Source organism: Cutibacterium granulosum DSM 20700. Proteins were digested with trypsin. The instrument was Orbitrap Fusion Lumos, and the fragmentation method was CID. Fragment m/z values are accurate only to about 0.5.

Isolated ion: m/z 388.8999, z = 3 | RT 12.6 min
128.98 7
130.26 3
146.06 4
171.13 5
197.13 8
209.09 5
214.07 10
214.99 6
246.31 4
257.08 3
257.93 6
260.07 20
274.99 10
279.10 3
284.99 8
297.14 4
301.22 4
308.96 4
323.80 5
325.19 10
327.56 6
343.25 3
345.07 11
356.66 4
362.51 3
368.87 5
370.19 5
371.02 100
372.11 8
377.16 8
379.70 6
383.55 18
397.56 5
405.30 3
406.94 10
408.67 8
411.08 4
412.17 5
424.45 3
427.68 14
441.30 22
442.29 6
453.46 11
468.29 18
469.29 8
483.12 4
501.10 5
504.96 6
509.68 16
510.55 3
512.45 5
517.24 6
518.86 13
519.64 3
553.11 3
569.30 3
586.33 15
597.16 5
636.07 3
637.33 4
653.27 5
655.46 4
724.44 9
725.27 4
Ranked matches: {"KNVVAGQAHIK": "99%"}
Chemical formula: C51H89N17O14 | Calculated mass: 1163.6775 Da | Mass error: +0.3 ppm | Explained intensity: 27% | Backbone bonds with an ion: 7 of 10 | Protein's organism: Cutibacterium granulosum | Precursor neutral mass: 1163.678 Da | Residues whose order the peaks leave open: N2-V4, A8-H9
Assigned peaks:
128.98 7 ?
130.26 3 ?
146.06 4 ?
171.13 5 ?
197.13 8 ?
209.09 5 ?
214.07 10 ?
214.99 6 ?
246.31 4 ?
257.08 3 ?
257.93 6 ?
260.07 20 y2
274.99 10 ?
279.10 3 ?
284.99 8 ?
297.14 4 ?
301.22 4 ?
308.96 4 ?
323.80 5 ?
325.19 10 b3-17
327.56 6 ?
343.25 3 ?
345.07 11 ?
356.66 4 ?
362.51 3 ?
368.87 5 ?
370.19 5 ?
371.02 100 ?
372.11 8 ?
377.16 8 ?
379.70 6 ?
383.55 18 ?
397.56 5 ?
405.30 3 ?
406.94 10 ?
408.67 8 ?
411.08 4 ?
412.17 5 ?
424.45 3 ?
427.68 14 ?
441.30 22 b4
442.29 6 b4 isotope
453.46 11 b9^2
468.29 18 y4
469.29 8 y4 isotope
483.12 4 ?
501.10 5 ?
504.96 6 ?
509.68 16 b10^2
510.55 3 ?
512.45 5 b5
517.24 6 ?
518.86 13 y10^2
519.64 3 ?
553.11 3 ?
569.30 3 b6
586.33 15 ?
597.16 5 ?
636.07 3 ?
637.33 4 ?
653.27 5 ?
655.46 4 ?
724.44 9 y7
725.27 4 y7 isotope